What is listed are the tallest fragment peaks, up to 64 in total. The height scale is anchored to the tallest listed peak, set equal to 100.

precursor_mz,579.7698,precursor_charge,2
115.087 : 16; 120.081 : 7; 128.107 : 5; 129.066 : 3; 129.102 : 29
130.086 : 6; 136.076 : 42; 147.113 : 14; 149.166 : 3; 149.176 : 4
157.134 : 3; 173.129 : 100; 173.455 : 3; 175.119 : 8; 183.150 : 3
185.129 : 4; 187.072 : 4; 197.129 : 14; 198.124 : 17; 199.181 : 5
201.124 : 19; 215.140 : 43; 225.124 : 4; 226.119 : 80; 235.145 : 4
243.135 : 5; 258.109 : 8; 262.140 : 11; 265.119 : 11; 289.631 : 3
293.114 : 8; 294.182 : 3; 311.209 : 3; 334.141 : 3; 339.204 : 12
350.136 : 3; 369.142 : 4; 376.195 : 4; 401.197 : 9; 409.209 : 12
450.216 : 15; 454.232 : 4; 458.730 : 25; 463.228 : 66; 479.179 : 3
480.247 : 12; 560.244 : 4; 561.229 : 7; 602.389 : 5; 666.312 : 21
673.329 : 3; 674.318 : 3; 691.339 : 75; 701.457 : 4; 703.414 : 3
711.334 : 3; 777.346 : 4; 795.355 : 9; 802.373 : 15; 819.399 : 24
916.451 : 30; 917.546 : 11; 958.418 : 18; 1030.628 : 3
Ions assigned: 120.081 -> F immonium; 129.102 -> y1-H2O; 130.086 -> y1-NH3; 136.076 -> Y immonium; 147.113 -> y1; 173.129 -> a2; 201.124 -> b2; 258.109 -> internal GEA; 262.140 -> y2; 334.141 -> internal AFD; 350.136 -> internal YEG; 409.209 -> y3; 479.179 -> internal YEGE; 480.247 -> y4; 666.312 -> y6; 777.346 -> y7-H2O; 795.355 -> y7; 958.418 -> y8
ID: TVYEGEAFDK
Probability correct: 0.99
Elemental formula: C52H75N11O19
Precursor error: +0.8 ppm
Explained intensity: 35%
Bonds covered: 7 of 9
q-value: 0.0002
Protein match: Peptidase propeptide and YPEB domain protein (HMPREF0397_0227, D5RAJ2)
Position in protein: 54-63
Organism: Fusobacterium nucleatum

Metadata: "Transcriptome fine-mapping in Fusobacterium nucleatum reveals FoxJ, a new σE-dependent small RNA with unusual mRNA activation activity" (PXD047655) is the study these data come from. Sample organism: Fusobacterium nucleatum subsp. nucleatum ATCC 23726. Conditions of this sample: strain: ATCC 23726; material: cells; genome: NZ_CP028109.1. The protein sample was treated with trypsin for digestion. Instrument = Orbitrap Fusion; fragmentation = HCD.